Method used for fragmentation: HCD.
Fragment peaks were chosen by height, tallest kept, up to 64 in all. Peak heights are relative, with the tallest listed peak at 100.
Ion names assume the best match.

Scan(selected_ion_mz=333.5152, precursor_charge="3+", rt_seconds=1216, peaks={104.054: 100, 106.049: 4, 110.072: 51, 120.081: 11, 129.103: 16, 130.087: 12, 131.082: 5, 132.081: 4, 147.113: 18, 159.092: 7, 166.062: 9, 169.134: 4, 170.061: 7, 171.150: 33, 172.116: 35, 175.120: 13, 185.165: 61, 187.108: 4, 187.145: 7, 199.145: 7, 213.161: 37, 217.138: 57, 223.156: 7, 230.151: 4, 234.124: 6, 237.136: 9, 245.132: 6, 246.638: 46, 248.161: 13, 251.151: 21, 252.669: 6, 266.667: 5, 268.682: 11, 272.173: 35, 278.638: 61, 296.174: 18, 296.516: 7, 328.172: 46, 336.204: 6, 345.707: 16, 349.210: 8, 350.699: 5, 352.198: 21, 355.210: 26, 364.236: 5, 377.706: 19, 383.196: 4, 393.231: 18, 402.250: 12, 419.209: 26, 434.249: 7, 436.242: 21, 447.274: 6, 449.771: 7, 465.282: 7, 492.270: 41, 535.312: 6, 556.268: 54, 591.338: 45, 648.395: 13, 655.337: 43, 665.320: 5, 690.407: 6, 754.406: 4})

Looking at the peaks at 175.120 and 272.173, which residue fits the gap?
The residue mass of proline (P) is 97.053, which matches the gap of 97.053.

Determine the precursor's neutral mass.
The neutral mass is 997.524 Da, from (m/z − 1.00728) × 3.

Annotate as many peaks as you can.
104.05 (imm(M)), 278.64 (y4^2), 185.17 (internal-LV-CO), 217.14 (a2), 556.27 (y4), 110.07 (imm(H)), 246.64 (y4-CH4SO^2), 328.17 (y5^2), 591.34 (y5-CH4SO), 655.34 (y5), 492.27 (y4-CH4SO), 213.16 (internal-LV), 272.17 (y2), 171.15 (internal-VV-CO), 355.21 (y3-CH4SO), 419.21 (y3), 377.71 (y6^2), 296.17 (y5-CH4SO^2), 345.71 (y6-CH4SO^2), 175.12 (y1), 402.25 (y7-CH4SO^2), 237.14 (internal-VH), 199.15 (internal-VV), 434.25 (y7^2), 245.13 (b2), 690.41 (y6-CH4SO), 336.20 (internal-VVH), 754.41 (y6)

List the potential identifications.
* MLVVHM[+15.9949]PR 99%
Another precursor seems to contribute: TLHLVSTTK, charge 3, m/z 333.87; its peaks: 147.11 (y1), 248.16 (y2), 349.21 (y3), 352.20 (b3), 436.24 (y4), 465.28 (b4), 535.31 (y5), 648.40 (y6)